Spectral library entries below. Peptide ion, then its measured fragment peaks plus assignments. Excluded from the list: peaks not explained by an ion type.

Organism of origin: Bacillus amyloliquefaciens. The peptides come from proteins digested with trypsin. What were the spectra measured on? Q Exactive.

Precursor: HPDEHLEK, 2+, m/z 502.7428
- [102.055,14] imm(E)
- [110.072,999] imm(H)
- [129.102,238] y1-H2O
- [130.086,82] y1-NH3
- [147.113,123] y1
- [235.119,96] b2
- [251.149,26] HL internal
- [258.145,108] y2-H2O
- [267.108,39] EH internal
- [276.155,68] y2
- [308.627,54] b5++
- [332.136,67] b3-H2O
- [342.129,14] PDE internal
- [365.171,14] b6++
- [380.192,31] EHL internal
- [382.136,29] DEH internal
- [389.244,19] y3
- [429.692,15] b7++
- [434.216,66] y7++
- [451.193,44] a4
- [461.177,15] b4-H2O
- [479.189,112] b4
- [493.741,55] precursor-H2O++
- [526.297,41] y4
- [592.275,95] PDEHL internal
- [598.235,40] b5-H2O
- [616.248,102] b5
- [655.339,55] y5
- [721.316,84] PDEHLE internal
- [729.330,16] b6
- [770.369,52] y6
- [840.354,14] b7-H2O
- [867.421,251] y7
Posterior probability: 99%

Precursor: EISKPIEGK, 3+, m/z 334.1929
- [102.055,112] a1
- [129.102,999] y1-H2O
- [130.086,69] y1-NH3
- [147.113,94] y1
- [186.123,39] y2-H2O
- [187.107,19] y2-NH3
- [204.134,173] y2
- [215.139,75] a2
- [225.123,27] b2-H2O
- [272.159,69] y5++
- [315.166,229] y3-H2O
- [340.186,83] PIE internal
- [379.723,22] y7++
- [397.207,32] PIEG internal
- [446.259,66] y4
- [525.302,41] y5-H2O
- [537.303,27] b5-H2O
- [543.312,444] y5
Posterior probability: 99%

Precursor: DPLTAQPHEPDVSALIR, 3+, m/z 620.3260
- [101.071,165] imm(Q)
- [110.071,300] imm(H)
- [175.118,146] y1
- [185.092,433] a2
- [213.086,380] b2
- [326.171,84] b3
- [364.162,83] PHE internal
- [617.334,127] y11++
- [617.833,131] y11++ isotope
- [658.417,263] y6
- [870.501,999] y8
- [999.536,334] y9
- [1136.587,116] y10
- [1233.650,300] y11
Posterior probability: 99%

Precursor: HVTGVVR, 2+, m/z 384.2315
- [110.072,999] imm(H)
- [112.088,21] imm(R-NH3)
- [158.093,49] y1-NH3
- [159.077,19] TG internal
- [173.129,20] VT-CO internal
- [175.120,223] y1
- [201.125,14] VT internal
- [209.141,554] a2
- [237.136,219] b2
- [240.135,22] VTG-H2O internal
- [257.162,83] y2-NH3
- [258.145,77] VTG internal
- [357.214,27] VTGV internal
- [375.228,19] precursor-H2O++
- [413.253,14] y4-NH3
- [430.280,70] y4
- [494.279,26] b5
- [513.316,26] y5-H2O
- [514.303,25] y5-NH3
- [531.328,642] y5
- [612.387,26] y6-H2O
- [613.375,17] y6-NH3
- [630.396,348] y6
Posterior probability: 99%